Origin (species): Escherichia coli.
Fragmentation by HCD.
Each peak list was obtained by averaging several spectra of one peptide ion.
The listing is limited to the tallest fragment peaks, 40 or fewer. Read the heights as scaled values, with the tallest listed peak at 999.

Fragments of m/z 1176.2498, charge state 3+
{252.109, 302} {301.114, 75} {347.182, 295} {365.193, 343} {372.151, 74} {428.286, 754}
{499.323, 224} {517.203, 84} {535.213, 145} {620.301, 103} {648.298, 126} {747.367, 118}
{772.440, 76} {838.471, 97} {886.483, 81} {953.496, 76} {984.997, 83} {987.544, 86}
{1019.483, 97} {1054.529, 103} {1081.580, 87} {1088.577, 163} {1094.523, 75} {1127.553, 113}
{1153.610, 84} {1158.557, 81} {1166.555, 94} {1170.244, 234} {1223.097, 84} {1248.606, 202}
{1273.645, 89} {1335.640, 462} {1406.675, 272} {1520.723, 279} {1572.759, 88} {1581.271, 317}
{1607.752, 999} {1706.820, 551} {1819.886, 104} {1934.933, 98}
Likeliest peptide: HNLPHN[Deamidated]SLNFVFHGGSGSTAQEIKDSVSYGVVK
Confidence in the match: 35%
Other possibilities: HNLPHNSLN[Deamidated]FVFHGGSGSTAQEIKDSVSYGVVK - 20%; something else - 45%
Localization is not certain.
Fragment assignments (top candidate): 838.471 -> y8, 953.496 -> y9 +D, 1081.580 -> y10 +K, 984.997 -> y20 2+, 252.109 -> b2 +HN, 365.193 -> b3 +L, 1572.759 -> y30-H2O 2+, 347.182 -> b3-H2O, 1170.244 -> p-H2O 3+